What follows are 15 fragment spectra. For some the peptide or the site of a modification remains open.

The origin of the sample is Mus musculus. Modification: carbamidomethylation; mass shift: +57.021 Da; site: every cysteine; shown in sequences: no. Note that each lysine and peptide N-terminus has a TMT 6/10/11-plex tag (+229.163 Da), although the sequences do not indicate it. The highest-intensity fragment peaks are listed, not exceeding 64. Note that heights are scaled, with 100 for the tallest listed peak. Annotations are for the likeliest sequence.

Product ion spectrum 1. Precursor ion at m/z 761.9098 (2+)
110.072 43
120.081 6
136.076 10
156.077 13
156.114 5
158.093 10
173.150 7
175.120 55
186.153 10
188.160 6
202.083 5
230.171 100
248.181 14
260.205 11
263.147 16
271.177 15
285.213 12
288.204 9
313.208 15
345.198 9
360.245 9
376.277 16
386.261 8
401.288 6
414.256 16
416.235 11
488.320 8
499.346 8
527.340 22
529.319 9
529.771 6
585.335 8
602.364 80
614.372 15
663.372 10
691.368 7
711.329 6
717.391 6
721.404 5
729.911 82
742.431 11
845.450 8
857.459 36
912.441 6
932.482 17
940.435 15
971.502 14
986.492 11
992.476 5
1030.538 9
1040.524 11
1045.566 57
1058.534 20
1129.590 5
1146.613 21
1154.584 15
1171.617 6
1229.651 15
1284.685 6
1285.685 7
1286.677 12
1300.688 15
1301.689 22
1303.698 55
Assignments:
ion	m/z
y1	175.120
y2	288.204
y3	401.288
y4	488.320
y5	602.364
y6	717.391
y7	845.450
y8	932.482
y9	1045.566
y10	1146.613
y1-NH3	158.093
y2-NH3	271.177
y5-NH3	585.335
y10-NH3	1129.590
b2-CH4SO	414.256
b3-CH4SO	527.340
b4-CH4SO	614.372
b5-CH4SO	742.431
b6-CH4SO	857.459
b7-CH4SO	971.502
b8-CH4SO	1058.534
b9-CH4SO	1171.617
prec-CH4SO 2+	729.911
tag ion	230.171
Matches: {"M[Oxidation]TLSQN[Deamidated]NSILR": "very strong"}
Species: Mus musculus; Observed mass: 1521.805 Da

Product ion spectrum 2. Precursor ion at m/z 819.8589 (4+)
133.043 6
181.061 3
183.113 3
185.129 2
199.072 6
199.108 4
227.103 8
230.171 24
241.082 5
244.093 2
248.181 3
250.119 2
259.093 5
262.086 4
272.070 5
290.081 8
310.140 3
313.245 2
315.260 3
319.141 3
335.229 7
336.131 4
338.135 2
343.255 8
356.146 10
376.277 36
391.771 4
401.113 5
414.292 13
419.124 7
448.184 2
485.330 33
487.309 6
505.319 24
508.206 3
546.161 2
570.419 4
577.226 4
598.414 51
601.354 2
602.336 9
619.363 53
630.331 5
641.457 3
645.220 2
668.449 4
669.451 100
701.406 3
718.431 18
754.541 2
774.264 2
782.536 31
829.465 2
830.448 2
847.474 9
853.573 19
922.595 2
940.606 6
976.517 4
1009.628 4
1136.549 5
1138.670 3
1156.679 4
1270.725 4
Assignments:
ion	m/z
y1	376.277
y2	505.319
y3	619.363
y4	718.431
y5	847.474
y6	976.517
y7	1136.549
b1	343.255
b2	414.292
b3	485.330
b4	598.414
b5	669.451
b6	782.536
b7	853.573
b8	940.606
b10	1156.679
b11	1270.725
y2-H2O	487.309
y3-H2O	601.354
y3-NH3	602.336
y4-NH3	701.406
y5-H2O	829.465
y5-NH3	830.448
b8-H2O	922.595
b9-H2O	1009.628
b10-H2O	1138.670
a1	315.260
a4	570.419
a5	641.457
a6	754.541
internal AL	185.129
internal PE-CO	199.108
internal PE	227.103
internal EE-H2O	241.082
internal EN	244.093
internal EE	259.093
internal EC-CO	262.086
internal EC-H2O	272.070
internal EC	290.081
internal PEE-H2O	338.135
internal PEE	356.146
internal EEC-H2O	401.113
internal EEC	419.124
internal PEECE	645.220
internal PEECEE	774.264
imm C(cam)	133.043
tag ion	230.171
Matches: {"LAALALASSENS[Phospho]S[Phospho]T[Phospho]PEECEEVNEK": "strong"}
Species: Mus musculus; Observed mass: 3275.406 Da

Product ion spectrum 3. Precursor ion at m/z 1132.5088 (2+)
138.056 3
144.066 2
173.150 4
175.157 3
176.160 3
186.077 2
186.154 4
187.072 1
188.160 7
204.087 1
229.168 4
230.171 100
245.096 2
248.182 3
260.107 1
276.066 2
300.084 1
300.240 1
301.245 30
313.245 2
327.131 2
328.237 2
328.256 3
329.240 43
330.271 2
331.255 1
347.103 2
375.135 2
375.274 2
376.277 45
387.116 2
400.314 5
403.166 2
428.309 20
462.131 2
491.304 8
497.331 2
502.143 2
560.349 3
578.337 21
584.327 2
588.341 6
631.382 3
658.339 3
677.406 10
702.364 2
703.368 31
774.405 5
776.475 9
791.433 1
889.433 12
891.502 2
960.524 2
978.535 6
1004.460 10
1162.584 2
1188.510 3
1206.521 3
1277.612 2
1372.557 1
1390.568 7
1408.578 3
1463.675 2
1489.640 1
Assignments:
ion	m/z
y1	376.277
y2	491.304
y3	578.337
y4	677.406
y5	776.475
y6	891.502
y7	978.535
b1	329.240
b2	428.309
b3	588.341
b4	703.368
b5	774.405
b6	889.433
b7	1004.460
y7-H2O	960.524
y9-H3PO4	1162.584
y10-H3PO4	1277.612
y12-H3PO4	1463.675
b9-H3PO4	1188.510
b11-H3PO4	1390.568
b12-H3PO4	1489.640
a1	301.245
a2	400.314
a3	560.349
internal DA	187.072
internal VC	260.107
internal CD	276.066
internal CDA	347.103
internal VCD	375.135
internal CDAD	462.131
tag ion	230.171
Matches: {"VVCDADDS[Phospho]DSDVVSDK": "moderate", "VVCDADDSDS[Phospho]DVVSDK": "very weak"}
These differ only in where the modification sits.
Species: Mus musculus; Observed mass: 2263.003 Da

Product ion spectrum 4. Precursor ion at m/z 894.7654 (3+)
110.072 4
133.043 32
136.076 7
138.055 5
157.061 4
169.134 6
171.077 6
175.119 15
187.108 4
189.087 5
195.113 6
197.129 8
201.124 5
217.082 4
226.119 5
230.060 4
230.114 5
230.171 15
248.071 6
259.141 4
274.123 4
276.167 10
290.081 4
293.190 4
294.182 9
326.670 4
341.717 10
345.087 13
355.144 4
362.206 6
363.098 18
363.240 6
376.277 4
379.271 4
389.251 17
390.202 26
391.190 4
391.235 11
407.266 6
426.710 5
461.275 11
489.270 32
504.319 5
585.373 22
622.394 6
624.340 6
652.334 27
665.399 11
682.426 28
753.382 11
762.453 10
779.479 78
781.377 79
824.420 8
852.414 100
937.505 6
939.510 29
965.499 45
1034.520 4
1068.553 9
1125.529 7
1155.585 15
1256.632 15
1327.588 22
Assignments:
ion	m/z
y1	175.119
y2	276.167
y3	389.251
y5	585.373
y5 2+	293.190
y6	682.426
y6 2+	341.717
y7	779.479
y8	939.510
y9	1068.553
y10	1155.585
y11	1256.632
b1	390.202
b2	489.270
b3	652.334
b4	781.377
b5	852.414
b6	965.499
b7	1125.529
b9	1327.588
y2-NH3	259.141
y6-NH3	665.399
y7-NH3	762.453
a1	362.206
a2	461.275
a3	624.340
a4	753.382
a5	824.420
a6	937.505
internal PV-CO	169.134
internal TS-H2O	171.077
internal TS	189.087
internal PP	195.113
internal PV	197.129
internal VT	201.124
internal SE	217.082
internal CS-H2O	230.060
internal CS	248.071
internal LC	274.123
internal EC	290.081
internal PPV	294.182
internal CSN[Deamidated]-H2O	345.087
internal CPP	355.144
internal CSN[Deamidated]	363.098
internal PPPV	391.235
internal PPVI	407.266
internal PPPVI	504.319
imm C(cam)	133.043
imm Y	136.076
tag ion	230.171
Matches: {"CVYEALCSN[Deamidated]VTSECPPPVITR": "very strong"}
Species: Mus musculus; Observed mass: 2681.274 Da

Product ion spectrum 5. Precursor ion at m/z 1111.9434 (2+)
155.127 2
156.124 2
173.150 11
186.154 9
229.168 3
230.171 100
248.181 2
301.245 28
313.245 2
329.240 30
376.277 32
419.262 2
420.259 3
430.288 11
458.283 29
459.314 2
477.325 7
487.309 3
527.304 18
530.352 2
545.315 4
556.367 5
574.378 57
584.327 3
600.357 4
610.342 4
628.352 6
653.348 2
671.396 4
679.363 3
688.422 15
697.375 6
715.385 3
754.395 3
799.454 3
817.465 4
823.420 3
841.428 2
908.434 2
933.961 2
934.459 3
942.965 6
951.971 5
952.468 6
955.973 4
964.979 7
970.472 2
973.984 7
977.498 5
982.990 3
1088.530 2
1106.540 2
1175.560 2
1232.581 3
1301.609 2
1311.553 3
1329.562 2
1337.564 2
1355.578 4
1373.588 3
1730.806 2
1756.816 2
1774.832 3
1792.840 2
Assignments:
ion	m/z
y1	376.277
y2	477.325
y3	574.378
y4	688.422
y5	817.465
y6	977.498
y7	1106.540
b1	329.240
b2	458.283
b3	545.315
y2-H2O	459.314
y3-H2O	556.367
y4-NH3	671.396
y5-H2O	799.454
y7-H2O	1088.530
y8-H3PO4	1175.560
y9-H3PO4	1232.581
b3-H2O	527.304
b4-H3PO4	628.352
a1	301.245
a2	430.288
tag ion	230.171
Matches: {"VEST[Phospho]S[Phospho]GS[Phospho]ECENPTK": "moderate", "VES[Phospho]TS[Phospho]GS[Phospho]ECENPTK": "very weak"}
These differ only in where the modification sits.
Species: Mus musculus; Observed mass: 2221.872 Da

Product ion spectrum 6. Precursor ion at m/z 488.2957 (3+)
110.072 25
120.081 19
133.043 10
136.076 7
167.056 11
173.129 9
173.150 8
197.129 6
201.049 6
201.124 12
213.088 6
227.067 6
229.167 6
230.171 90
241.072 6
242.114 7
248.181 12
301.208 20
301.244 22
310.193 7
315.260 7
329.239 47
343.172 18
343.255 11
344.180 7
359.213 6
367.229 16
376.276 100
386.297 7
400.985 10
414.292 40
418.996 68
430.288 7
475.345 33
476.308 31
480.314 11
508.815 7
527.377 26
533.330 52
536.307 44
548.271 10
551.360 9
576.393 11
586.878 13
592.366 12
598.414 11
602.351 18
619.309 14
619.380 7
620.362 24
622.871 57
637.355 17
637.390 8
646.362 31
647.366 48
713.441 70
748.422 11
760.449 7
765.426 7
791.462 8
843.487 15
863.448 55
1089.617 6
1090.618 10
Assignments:
ion	m/z
y1	376.276
y2	536.307
y3	637.355
b1	301.208
b2	414.292
b3	527.377
b4	598.414
b5	713.441
a2	386.297
imm C(cam)	133.043
tag ion	230.171
Matches: {"AIIAN[Deamidated]LTCK": "very strong"}
Species: Mus musculus; Observed mass: 1461.865 Da

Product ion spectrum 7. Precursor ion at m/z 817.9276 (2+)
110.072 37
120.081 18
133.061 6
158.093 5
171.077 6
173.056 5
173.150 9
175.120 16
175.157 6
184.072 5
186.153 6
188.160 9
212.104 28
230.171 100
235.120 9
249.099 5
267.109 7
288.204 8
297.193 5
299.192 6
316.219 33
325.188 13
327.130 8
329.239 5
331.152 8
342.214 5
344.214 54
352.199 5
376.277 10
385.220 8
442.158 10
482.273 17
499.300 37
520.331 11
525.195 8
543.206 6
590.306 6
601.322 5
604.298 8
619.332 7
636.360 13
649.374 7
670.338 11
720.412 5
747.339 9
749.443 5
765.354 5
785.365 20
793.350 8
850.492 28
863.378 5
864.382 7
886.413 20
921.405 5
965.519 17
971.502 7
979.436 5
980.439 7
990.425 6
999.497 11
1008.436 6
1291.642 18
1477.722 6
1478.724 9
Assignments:
ion	m/z
y1	175.120
y2	288.204
y4	499.300
y5	636.360
y6	749.443
y7	850.492
y8	965.519
y11	1291.642
b1	344.214
b4	670.338
b5	785.365
b6	886.413
b7	999.497
y1-NH3	158.093
y3-NH3	385.220
y4-NH3	482.273
y5-NH3	619.332
a1	316.219
a7	971.502
internal PN	212.104
internal HP	235.120
internal PNL	325.188
internal PNN[Deamidated]	327.130
internal TIH	352.199
internal PNN[Deamidated]N[Deamidated]	442.158
internal PNN[Deamidated]N[Deamidated]T	543.206
imm H	110.072
tag ion	230.171
Matches: {"NPNN[Deamidated]N[Deamidated]TIHPNLR": "strong"}
Species: Mus musculus; Observed mass: 1633.841 Da

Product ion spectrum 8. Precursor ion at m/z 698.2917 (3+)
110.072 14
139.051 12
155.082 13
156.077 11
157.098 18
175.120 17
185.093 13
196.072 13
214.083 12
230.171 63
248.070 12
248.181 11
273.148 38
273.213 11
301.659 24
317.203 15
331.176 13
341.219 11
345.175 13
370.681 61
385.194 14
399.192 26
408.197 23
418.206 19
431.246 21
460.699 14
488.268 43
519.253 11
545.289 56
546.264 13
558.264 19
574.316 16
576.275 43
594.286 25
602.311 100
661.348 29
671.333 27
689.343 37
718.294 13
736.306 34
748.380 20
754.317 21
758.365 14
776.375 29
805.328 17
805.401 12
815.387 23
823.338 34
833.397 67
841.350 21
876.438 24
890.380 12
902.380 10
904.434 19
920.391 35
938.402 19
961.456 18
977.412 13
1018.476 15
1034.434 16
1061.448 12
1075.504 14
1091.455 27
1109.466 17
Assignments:
ion	m/z
y1	175.120
b1	317.203
b3	431.246
b4	488.268
b5	545.289
b6	602.311
b7	689.343
b8	776.375
b9	833.397
b10	904.434
b11	961.456
b12	1018.476
b13	1075.504
y3-H3PO4	331.176
y4-H3PO4	418.206
y5-H3PO4	519.253
y6-H3PO4	576.275
y7-H3PO4	736.306
y8-H3PO4	823.338
y9-H3PO4	920.391
y9-H3PO4 2+	460.699
y10-H3PO4	977.412
y11-H3PO4	1034.434
y12-H3PO4	1091.455
y18-H3PO4 2+	754.317
b7-H2O	671.333
b8-H2O	758.365
b9-H2O	815.387
a6	574.316
a7	661.348
a8	748.380
a9	805.401
a10	876.438
internal GP	155.082
internal PS-CO	157.098
internal PS	185.093
internal SC	248.070
tag ion	230.171
Matches: {"SGGGGGSSGAGGGPSCGTSSS[Phospho]R": "weak", "SGGGGGSSGAGGGPSCGTSS[Phospho]SR": "very weak", "SGGGGGSSGAGGGPSCGTS[Phospho]SSR": "very weak"}
These differ only in where the modification sits.
Species: Mus musculus; Observed mass: 2091.853 Da

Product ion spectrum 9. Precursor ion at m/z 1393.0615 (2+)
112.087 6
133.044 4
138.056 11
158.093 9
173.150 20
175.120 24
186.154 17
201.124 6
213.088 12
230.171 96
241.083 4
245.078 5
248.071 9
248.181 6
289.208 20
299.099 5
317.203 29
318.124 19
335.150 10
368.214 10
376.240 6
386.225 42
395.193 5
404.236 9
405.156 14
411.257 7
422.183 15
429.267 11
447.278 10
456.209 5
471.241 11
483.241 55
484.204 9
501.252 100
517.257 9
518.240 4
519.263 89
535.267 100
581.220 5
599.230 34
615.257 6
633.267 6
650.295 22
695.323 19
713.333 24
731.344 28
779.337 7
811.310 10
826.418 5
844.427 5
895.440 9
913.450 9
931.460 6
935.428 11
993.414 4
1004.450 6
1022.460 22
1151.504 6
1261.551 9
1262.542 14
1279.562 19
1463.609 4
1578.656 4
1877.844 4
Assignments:
ion	m/z
y1	175.120
y2	335.150
y3	422.183
y4	535.267
y5	650.295
y6	779.337
y8	935.428
y9	1022.460
y10	1151.504
y11	1279.562
b1	317.203
b2	484.204
b3	599.230
b5	811.310
y1-NH3	158.093
y2-NH3	318.124
y3-NH3	405.156
y4-H2O	517.257
y4-NH3	518.240
y5-NH3	633.267
y9-H2O	1004.450
y11-H2O	1261.551
y11-NH3	1262.542
y13-H3PO4	1463.609
b2-H3PO4	386.225
b3-H3PO4	501.252
b3-H2O	581.220
b5-H3PO4	713.333
b6-H3PO4	826.418
b7-H3PO4	913.450
b7-H2O	993.414
a1	289.208
a2	456.209
internal LS	201.124
internal DP	213.088
internal ED	245.078
internal SC	248.071
imm R-NH3	112.087
imm C(cam)	133.044
tag ion	230.171
Matches: {"SS[Phospho]DPDLSVNS[Phospho]DQESGVEDLSCR": "weak", "SSDPDLS[Phospho]VNS[Phospho]DQESGVEDLSCR": "very weak", "SS[Phospho]DPDLS[Phospho]VNSDQESGVEDLSCR": "very weak"}
These differ only in where the modification sits.
Species: Mus musculus; Observed mass: 2784.108 Da

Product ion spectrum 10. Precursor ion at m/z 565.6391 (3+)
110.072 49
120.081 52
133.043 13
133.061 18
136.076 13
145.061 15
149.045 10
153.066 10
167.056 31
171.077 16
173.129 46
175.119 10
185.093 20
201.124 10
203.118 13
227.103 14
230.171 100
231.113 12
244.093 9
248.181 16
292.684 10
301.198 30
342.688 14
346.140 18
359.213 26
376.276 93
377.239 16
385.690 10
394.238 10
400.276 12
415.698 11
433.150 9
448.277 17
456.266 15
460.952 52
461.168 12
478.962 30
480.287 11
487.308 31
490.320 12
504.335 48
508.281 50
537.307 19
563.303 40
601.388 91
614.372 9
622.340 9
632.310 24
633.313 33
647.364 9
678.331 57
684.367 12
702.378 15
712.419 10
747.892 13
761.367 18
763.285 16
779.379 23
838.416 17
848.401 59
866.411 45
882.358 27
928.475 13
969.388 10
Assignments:
ion	m/z
y1	376.276
y2	504.335
y3	601.388
y3 2+	301.198
b1	377.239
b2	448.277
b3	563.303
b4	678.331
b5	779.379
b6	866.411
y2-NH3	487.308
y3-NH3 2+	292.684
y4-H2O	712.419
b5-H2O	761.367
b6-H2O	848.401
a6	838.416
internal EP	227.103
imm F	120.081
tag ion	230.171
Matches: {"FAN[Deamidated]N[Deamidated]TSVEPQK": "very strong"}
Species: Mus musculus; Observed mass: 1693.895 Da

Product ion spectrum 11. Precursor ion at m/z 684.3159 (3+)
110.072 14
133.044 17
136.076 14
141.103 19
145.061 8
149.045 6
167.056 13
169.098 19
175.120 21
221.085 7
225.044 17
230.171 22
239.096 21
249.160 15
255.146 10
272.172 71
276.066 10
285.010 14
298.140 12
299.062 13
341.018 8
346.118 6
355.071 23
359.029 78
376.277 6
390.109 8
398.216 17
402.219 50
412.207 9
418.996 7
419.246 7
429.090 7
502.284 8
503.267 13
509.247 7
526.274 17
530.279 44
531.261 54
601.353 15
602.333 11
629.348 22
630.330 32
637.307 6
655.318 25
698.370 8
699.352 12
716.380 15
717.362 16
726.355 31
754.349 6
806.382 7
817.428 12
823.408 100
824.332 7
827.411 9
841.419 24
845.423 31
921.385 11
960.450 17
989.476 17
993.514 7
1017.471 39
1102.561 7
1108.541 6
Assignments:
ion	m/z
y1	175.120
y2	272.172
y7	824.332
y8	921.385
b2	402.219
b3	530.279
b4	629.348
b5	716.380
b6	845.423
b7	960.450
b8	1017.471
y2-NH3	255.146
y4-H3PO4	398.216
y5-H3PO4	526.274
y6-H3PO4	655.318
y7-H3PO4	726.355
y8-H3PO4	823.408
y8-H3PO4 2+	412.207
y10-H3PO4	993.514
y11-H3PO4	1108.541
b5-H2O	698.370
b5-NH3	699.352
b6-H2O	827.411
a3	502.284
a4	601.353
a6	817.428
a8	989.476
internal PA-CO	141.103
internal PA	169.098
internal PAE	298.140
tag ion	230.171
Matches: {"GDQVSQ[Deamidated]N[Deamidated]GLPAEQGS[Phospho]PR": "moderate", "GDQ[Deamidated]VSQN[Deamidated]GLPAEQGS[Phospho]PR": "very weak"}
These differ only in where the modification sits.
Species: Mus musculus; Observed mass: 2049.926 Da

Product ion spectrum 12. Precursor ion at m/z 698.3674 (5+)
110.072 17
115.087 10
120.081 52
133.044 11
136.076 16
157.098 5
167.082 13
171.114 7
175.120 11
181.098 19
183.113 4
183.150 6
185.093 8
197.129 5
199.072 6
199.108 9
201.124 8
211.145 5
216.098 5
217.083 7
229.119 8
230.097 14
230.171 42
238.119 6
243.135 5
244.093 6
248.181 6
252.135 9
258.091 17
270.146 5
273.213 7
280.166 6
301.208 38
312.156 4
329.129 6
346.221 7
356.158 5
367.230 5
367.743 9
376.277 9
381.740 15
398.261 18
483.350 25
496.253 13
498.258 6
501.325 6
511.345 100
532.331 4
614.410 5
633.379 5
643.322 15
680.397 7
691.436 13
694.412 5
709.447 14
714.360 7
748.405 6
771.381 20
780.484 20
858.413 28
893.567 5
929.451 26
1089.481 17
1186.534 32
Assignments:
ion	m/z
y1	175.120
y4	496.253
y5	643.322
y6	714.360
y7	771.381
y8	858.413
y9	929.451
y10	1089.481
y11	1186.534
b1	301.208
b2	398.261
b3	511.345
b5	709.447
b6	780.484
b7	893.567
b5-H2O	691.436
a1	273.213
a3	483.350
internal PS-CO	157.098
internal PS-H2O	167.082
internal PT-CO	171.114
internal PT-H2O	181.098
internal SL-H2O	183.113
internal PI-CO	183.150
internal PS	185.093
internal DT-H2O	199.072
internal PT	199.108
internal SL	201.124
internal PI	211.145
internal ASG	216.098
internal DT	217.083
internal LD	229.119
internal PC-CO	230.097
internal PTA-H2O	252.135
internal PC	258.091
internal PTA	270.146
internal PCA	329.129
internal PTALD	498.258
internal SSK	532.331
internal SSKT	633.379
imm F	120.081
imm C(cam)	133.044
tag ion	230.171
Matches: {"APIPTALDTN[Deamidated]SSKTPSLFPCASGAFSSFR at M+1": "strong"}
Species: Mus musculus; Observed mass: 3486.801 Da (M+1 peak)

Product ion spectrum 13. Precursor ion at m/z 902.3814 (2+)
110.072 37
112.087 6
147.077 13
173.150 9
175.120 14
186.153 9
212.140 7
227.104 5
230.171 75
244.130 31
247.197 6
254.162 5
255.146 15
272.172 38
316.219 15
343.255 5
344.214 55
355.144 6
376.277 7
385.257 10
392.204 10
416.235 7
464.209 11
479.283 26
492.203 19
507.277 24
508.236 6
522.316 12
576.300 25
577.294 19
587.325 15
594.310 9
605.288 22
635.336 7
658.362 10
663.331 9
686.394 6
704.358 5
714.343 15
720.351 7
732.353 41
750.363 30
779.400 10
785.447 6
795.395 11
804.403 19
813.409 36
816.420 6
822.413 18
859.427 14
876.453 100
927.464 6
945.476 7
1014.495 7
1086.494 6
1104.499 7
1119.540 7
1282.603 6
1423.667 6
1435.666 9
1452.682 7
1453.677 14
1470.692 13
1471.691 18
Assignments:
ion	m/z
y1	175.120
y2	272.172
y3	385.257
y4	522.316
y6	779.400
y7	876.453
b1	344.214
b2	507.277
b3	594.310
y2-H2O	254.162
y2-NH3	255.146
y7-NH3	859.427
y8-H3PO4	945.476
b3-H2O	576.300
b4-H3PO4	663.331
a1	316.219
a2	479.283
internal PPC	355.144
internal PPCH	492.203
internal PCHL	508.236
internal PPCHL	605.288
imm H	110.072
imm R-NH3	112.087
tag ion	230.171
b3-H2O isotope	577.294
Matches: {"NYSS[Phospho]S[Phospho]PPCHLPR": "strong", "NYS[Phospho]SS[Phospho]PPCHLPR": "very weak"}
These differ only in where the modification sits.
Species: Mus musculus; Observed mass: 1802.748 Da

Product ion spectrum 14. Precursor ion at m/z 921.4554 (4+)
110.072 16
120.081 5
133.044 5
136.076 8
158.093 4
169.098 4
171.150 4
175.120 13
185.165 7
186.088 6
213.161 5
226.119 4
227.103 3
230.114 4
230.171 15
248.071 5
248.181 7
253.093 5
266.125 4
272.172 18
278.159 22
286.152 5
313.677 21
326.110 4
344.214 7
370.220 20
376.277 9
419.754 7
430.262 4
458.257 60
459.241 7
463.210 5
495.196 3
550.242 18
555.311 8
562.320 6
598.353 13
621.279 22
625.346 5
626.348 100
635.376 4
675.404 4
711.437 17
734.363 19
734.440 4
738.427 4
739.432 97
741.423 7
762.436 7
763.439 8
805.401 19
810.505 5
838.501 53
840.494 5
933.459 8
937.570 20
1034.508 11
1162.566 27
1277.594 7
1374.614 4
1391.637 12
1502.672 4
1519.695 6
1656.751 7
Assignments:
ion	m/z
y1	175.120
y3	463.210
y4	550.242
y5	621.279
y6	734.363
y7	805.401
y8	933.459
y9	1034.508
y11	1162.566
y12	1277.594
y13	1391.637
y14	1519.695
y15	1656.751
b1	344.214
b2	458.257
b3	555.311
b4	626.348
b5	739.432
b6	838.501
b7	937.570
y1-NH3	158.093
y2-NH3	286.152
y13-NH3	1374.614
y14-NH3	1502.672
a2	430.262
a4	598.353
a5	711.437
a6	810.505
internal PA	169.098
internal IV-CO	185.165
internal GQ	186.088
internal IV	213.161
internal TQ	230.114
internal SC	248.071
internal DH	253.093
internal HQ	266.125
internal DHQN	495.196
imm H	110.072
imm C(cam)	133.044
imm Y	136.076
tag ion	230.171
Matches: {"NNPAIVVIGNN[Deamidated]GQINYDHQNDGATQALASCQR": "weak", "NNPAIVVIGNNGQINYDHQNDGATQALASCQR at M+1": "very weak", "NNPAIVVIGN[Deamidated]NGQINYDHQNDGATQALASCQR": "very weak", "NNPAIVVIGNNGQIN[Deamidated]YDHQNDGATQALASCQR": "very weak"}
Either deamidation, or the instrument picked a heavier isotope.
Species: Mus musculus; Observed mass: 3681.792 Da

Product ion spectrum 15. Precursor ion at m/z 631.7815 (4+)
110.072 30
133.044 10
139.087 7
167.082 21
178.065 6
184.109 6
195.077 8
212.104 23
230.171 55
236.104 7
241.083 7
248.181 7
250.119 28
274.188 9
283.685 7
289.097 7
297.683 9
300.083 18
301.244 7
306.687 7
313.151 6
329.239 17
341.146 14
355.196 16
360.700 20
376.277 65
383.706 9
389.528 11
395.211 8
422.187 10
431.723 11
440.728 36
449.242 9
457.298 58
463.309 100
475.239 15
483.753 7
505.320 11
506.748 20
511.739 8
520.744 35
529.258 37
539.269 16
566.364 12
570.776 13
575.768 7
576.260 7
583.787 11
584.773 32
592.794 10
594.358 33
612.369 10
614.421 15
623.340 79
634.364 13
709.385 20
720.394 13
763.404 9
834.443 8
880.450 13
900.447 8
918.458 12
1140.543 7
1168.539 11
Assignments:
ion	m/z
y1	376.277
y2	463.309
y3	623.340
y4	720.394
y4 2+	360.700
b1	329.239
b2	457.298
b3	594.358
b3 2+	297.683
b4	709.385
b4 2+	355.196
b5 2+	383.706
b6	880.450
b6 2+	440.728
b7 2+	520.744
b8	1168.539
b8 2+	584.773
y5-H3PO4 2+	395.211
y6-H3PO4	918.458
b6-H2O 2+	431.723
b7-H2O 2+	511.739
b8-H2O 2+	575.768
b8-NH3 2+	576.260
a1	301.244
a3	566.364
a8	1140.543
internal PN-CO	184.109
internal PN	212.104
internal CQ	289.097
internal PNE	341.146
imm H	110.072
imm C(cam)	133.044
tag ion	230.171
Matches: {"VQHN[Deamidated]GNCQPNEES[Phospho]PCSK": "strong"}
Species: Mus musculus; Observed mass: 2523.097 Da